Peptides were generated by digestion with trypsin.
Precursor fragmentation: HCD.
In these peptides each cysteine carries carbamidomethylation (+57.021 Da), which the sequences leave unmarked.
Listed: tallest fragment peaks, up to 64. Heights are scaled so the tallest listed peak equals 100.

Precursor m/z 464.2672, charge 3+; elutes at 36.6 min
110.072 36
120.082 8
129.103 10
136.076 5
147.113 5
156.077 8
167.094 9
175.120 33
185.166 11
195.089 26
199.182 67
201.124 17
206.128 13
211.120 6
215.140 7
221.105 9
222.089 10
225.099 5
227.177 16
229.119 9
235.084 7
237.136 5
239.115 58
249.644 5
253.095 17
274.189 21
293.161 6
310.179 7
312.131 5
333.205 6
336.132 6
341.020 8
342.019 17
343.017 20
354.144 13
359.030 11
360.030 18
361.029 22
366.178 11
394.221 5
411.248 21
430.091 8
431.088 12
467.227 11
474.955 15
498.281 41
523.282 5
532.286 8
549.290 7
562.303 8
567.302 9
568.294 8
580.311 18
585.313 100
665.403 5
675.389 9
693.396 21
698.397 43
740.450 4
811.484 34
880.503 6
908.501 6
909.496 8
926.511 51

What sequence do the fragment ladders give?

The precursor ion at m/z 464.2672 carries charge 3+, so its neutral mass is 1389.780 Da.

The y series goes from the C-terminus, and its starting value is water plus a proton (19.018):
y1 175.120: +156.102 = R
y2 274.189: +99.069 = V
y3 411.248: +137.059 = H
y4 498.281: +87.033 = S
y5 585.313: +87.032 = S
y6 698.397: +113.084 = L/I
y7 811.484: +113.087 = L/I
y8 926.511: +115.027 = possibly D
Last y ion to MH+: 464.28 = an unread stretch

In the b series, reading runs from the N-terminus and begins at a proton (1.007):
b2 227.177: +226.170 = possibly L/I + L/I
b ion 580.311: +353.134 = an unread stretch
b ion 693.396: +113.085 = L/I

b 227.177 plus y 926.511 differs from the neutral mass plus two protons by 238.11 = a gap that fits H + T (order open)

Result: [gap 226.170][gap 238.11][gap 115.027]LLSSHVR, incomplete where a mass is shown. I and L are not distinguished.

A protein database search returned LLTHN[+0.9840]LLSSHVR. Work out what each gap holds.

226.170 Da is LL, whose residues add up to 226.168.
238.11 Da is TH, whose residues add up to 238.107.
115.027 Da is N[+0.9840], whose residues add up to 115.027.
Its calculated mass is 1389.773 Da, and the precursor gives 1389.780.

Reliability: secure, 99%
Fragment matches: 110.072: immonium H, 175.120: y1, 199.182: a2, 201.124: int. LS, 206.128: y3 2+, 211.120: int. TH-CO, 215.140: int. LT, 221.105: int. TH-H2O, 225.099: int. SH, 227.177: b2, 229.119: int. N[+0.9840]L, 237.136: int. HV, 239.115: int. TH, 249.644: y4 2+, 253.095: int. HN[+0.9840], 274.189: y2, 293.161: y5 2+, 312.131: int. SSH, 336.132: int. THN[+0.9840]-H2O, 354.144: int. THN[+0.9840], 366.178: int. HN[+0.9840]L, 394.221: y3-NH3, 411.248: y3, 467.227: int. LTHN[+0.9840], 498.281: y4, 523.282: y9-H2O 2+, 532.286: y9 2+, 562.303: b5-H2O, 567.302: y5-H2O, 580.311: b5, 585.313: y5, 665.403: a6, 675.389: b6-H2O, 693.396: b6, 698.397: y6, 811.484: y7, 908.501: y8-H2O, 926.511: y8